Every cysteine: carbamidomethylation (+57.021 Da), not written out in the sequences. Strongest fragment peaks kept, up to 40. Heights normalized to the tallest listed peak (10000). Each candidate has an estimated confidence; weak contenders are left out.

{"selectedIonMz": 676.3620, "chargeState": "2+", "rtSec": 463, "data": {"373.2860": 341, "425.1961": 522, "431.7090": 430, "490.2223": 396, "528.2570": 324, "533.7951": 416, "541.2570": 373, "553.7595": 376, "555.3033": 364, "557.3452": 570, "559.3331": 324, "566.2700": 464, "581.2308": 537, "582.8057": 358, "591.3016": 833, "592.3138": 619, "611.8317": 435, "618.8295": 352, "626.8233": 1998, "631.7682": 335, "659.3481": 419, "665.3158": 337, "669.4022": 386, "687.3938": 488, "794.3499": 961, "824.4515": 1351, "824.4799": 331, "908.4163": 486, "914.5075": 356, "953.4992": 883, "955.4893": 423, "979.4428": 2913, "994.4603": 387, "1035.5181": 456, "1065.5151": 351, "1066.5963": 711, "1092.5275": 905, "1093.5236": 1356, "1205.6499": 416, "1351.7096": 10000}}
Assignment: VADLEHENALLK
Match confidence: secure
Close rivals: none in contention
Modified residues: none
Formula: C59H98N16O20
Calculated monoisotopic mass: 1350.7143 Da
Explained intensity: 70%
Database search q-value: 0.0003
Residues the ladder does not order: L11-K12
Peak annotations: y3 373.2860 | b9++ 490.2223 | b5 528.2570 | y9++ 533.7951 | y10-NH3++ 582.8057 | y10++ 591.3016 | y11++ 626.8233 | b6 665.3158 | y6-H2O 669.4022 | y6 687.3938 | b7 794.3499 | y7 824.4515 | b8 908.4163 | y8 953.4992 | b9 979.4428 | y9 1066.5963 | b10 1092.5275 | precursor 1351.7096

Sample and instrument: Sampled organism(s): Mus musculus. enzyme=trypsin. Mass spectrometer: timsTOF Pro.